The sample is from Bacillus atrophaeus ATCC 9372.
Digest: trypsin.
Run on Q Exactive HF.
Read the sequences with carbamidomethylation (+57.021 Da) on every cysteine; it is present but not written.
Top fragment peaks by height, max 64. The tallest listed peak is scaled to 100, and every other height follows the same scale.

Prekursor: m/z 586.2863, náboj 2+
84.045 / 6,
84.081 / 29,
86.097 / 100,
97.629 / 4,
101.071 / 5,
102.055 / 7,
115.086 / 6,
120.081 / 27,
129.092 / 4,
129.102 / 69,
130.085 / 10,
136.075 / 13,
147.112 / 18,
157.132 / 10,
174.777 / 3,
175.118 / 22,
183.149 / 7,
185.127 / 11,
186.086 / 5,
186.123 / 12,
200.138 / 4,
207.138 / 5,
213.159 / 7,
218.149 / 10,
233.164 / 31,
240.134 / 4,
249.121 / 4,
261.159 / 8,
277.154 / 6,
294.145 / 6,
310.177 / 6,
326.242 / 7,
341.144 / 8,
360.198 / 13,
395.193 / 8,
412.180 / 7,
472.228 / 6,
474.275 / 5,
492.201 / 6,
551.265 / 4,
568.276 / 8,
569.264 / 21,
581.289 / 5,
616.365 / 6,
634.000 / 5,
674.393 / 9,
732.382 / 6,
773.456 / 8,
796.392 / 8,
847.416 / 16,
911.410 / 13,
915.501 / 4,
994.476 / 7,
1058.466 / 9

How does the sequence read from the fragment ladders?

The precursor sits at m/z 586.2863 with charge 2+, so the neutral mass is 1170.558 Da.

Beginning at water plus a proton (19.018), read the y ions from the C-terminus:
y1 147.112: +128.094 = K
y2 294.145: +147.033 = M(+15.99)
y3 395.193: +101.048 = T
y 581.289: +186.096 = a gap that could be W, or S + V
y 796.392: +215.103 = a gap that could be N + T, or Q + S
y 911.410: +115.018 = D
y 1058.466: +147.056 = F
Delta (MH+ - last y): 113.10 = L/I

Together the steps give LFD<215.103><186.096>TM[+15.9949]K, with each open stretch written as its mass. L stands for leucine or isoleucine, which have the same mass.

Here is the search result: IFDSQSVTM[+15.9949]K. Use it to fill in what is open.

Gap 215.103 -> SQ (215.091)
Gap 186.096 -> SV (186.100)
Peptide mass: 1170.559 Da (calculated).

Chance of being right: 99%
Identified fragments: Q-NH3 immonium at 84.045 | K-NH3 immonium at 84.081 | L/I immonium at 86.097 | Q immonium at 101.071 | F immonium at 120.081 | y1-H2O at 129.102 | y1-NH3 at 130.085 | y1 at 147.112 | a2 at 233.164 | b2 at 261.159 | y2 at 294.145 | y3 at 395.193 | y5 at 581.289 | y7-CH4SO at 732.382 | y7 at 796.392 | y8-CH4SO at 847.416 | y8 at 911.410 | y9-CH4SO at 994.476 | y9 at 1058.466